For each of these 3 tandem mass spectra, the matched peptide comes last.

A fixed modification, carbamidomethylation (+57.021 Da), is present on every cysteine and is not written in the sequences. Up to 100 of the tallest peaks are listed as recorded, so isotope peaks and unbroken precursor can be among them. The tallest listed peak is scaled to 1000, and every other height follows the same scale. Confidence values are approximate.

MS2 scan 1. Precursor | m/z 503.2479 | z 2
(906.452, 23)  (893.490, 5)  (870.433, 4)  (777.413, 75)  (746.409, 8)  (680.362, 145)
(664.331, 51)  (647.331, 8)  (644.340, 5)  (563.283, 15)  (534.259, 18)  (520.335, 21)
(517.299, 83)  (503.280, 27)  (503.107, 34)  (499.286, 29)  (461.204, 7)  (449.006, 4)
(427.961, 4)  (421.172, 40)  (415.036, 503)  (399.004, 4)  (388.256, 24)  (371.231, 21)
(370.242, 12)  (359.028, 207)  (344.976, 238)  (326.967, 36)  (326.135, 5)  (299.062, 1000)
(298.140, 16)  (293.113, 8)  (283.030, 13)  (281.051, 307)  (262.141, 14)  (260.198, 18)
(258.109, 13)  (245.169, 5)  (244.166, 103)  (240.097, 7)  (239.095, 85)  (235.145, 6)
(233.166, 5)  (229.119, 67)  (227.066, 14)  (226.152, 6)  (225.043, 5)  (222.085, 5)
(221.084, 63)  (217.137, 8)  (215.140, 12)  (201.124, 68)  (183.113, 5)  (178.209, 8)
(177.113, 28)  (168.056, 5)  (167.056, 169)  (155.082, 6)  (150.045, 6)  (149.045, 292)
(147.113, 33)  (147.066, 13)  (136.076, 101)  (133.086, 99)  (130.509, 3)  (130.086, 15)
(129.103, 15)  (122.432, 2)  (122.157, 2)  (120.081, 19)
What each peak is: 129.103 [y1-H2O], 130.086 [y1-NH3], 136.076 [immonium Y], 147.113 [y1], 227.066 [b2], 260.198 [y2], 298.140 [a3], 326.135 [b3], 370.242 [y3-H2O], 371.231 [y3-NH3], 388.256 [y3], 499.286 [y4-H2O], 517.299 [y4], 680.362 [y5]
Shortlist: {"(pyro)-QDVYEQLK": "90%"}
PTMs: cyclisation to pyroglutamate on the N-terminus | Backbone bonds with an ion: 6 of 7 | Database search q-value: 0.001 | Order not fixed by the main ion series: Q1-D2

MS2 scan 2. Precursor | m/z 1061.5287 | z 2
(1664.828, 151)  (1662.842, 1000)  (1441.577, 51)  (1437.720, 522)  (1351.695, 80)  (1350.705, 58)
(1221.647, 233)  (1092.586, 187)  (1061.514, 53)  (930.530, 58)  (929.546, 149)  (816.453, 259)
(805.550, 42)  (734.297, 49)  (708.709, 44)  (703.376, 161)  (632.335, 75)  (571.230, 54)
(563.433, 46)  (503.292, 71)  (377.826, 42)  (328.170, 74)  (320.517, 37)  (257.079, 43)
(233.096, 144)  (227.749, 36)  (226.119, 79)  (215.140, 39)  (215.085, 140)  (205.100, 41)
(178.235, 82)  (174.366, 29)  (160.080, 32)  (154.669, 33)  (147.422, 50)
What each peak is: 205.100 [a2], 215.085 [b2-H2O], 215.140 [internal-TL], 226.119 [internal-PQ], 233.096 [b2], 328.170 [b3-H2O], 503.292 [y4], 632.335 [y5], 703.376 [y6], 734.297 [internal-PQSEEY], 816.453 [y7], 929.546 [y8], 1092.586 [y9], 1221.647 [y10], 1350.705 [y11], 1437.720 [y12], 1662.842 [y14]
Shortlist: {"MTLNPQSEEYILAENTLR": "99%"}
PTMs: none | Backbone bonds with an ion: 11 of 17 | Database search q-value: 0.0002 | Order not fixed by the main ion series: M1-T2, L3-N4, P5-Q6, N15-R18

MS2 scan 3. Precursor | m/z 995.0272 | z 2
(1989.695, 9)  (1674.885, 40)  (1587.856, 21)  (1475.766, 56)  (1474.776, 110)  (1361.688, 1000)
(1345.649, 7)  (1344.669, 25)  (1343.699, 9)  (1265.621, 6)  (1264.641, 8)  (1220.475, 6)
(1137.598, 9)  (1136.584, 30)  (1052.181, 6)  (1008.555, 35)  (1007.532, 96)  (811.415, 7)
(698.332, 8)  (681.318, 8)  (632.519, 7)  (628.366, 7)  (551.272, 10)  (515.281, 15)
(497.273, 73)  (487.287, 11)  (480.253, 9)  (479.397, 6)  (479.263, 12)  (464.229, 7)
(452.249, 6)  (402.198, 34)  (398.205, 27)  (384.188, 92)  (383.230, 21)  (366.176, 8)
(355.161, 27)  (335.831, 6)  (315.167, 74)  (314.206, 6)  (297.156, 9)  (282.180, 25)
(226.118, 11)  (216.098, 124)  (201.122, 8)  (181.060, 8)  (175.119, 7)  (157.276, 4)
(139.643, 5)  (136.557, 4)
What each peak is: 175.119 [y1], 201.122 [internal-SI], 216.098 [b2], 226.118 [internal-PQ], 297.156 [b3-H2O], 314.206 [internal-SII], 315.167 [b3], 355.161 [internal-PQE], 384.188 [b4-H2O], 402.198 [b4], 464.229 [y4], 487.287 [a5], 497.273 [b5-H2O], 515.281 [b5], 628.366 [b6], 698.332 [y6], 811.415 [y7], 1007.532 [y9], 1136.584 [y10], 1264.641 [y11], 1344.669 [y12-NH3], 1361.688 [y12], 1474.776 [y13], 1587.856 [y14], 1674.885 [y15]
Shortlist: {"SQVSIIPQEPVLFSGTMR": "90%"}
PTMs: none | Backbone bonds with an ion: 12 of 17 | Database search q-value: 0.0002 | Order not fixed by the main ion series: S1-Q2, P10-V11, F13-S14, G15-M17

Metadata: Species listed for the study: Spodoptera frugiperda and Trichoplusia ni. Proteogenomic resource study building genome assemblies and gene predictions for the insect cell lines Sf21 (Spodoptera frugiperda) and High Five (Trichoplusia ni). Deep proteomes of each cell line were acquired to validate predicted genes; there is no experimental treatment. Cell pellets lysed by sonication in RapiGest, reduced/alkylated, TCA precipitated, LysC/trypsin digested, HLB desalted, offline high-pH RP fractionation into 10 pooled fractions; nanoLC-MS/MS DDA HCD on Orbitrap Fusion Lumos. Proteolysis: trypsin. Multiply charged fragments may be listed at their singly charged m/z, since the data were charge-deconvoluted.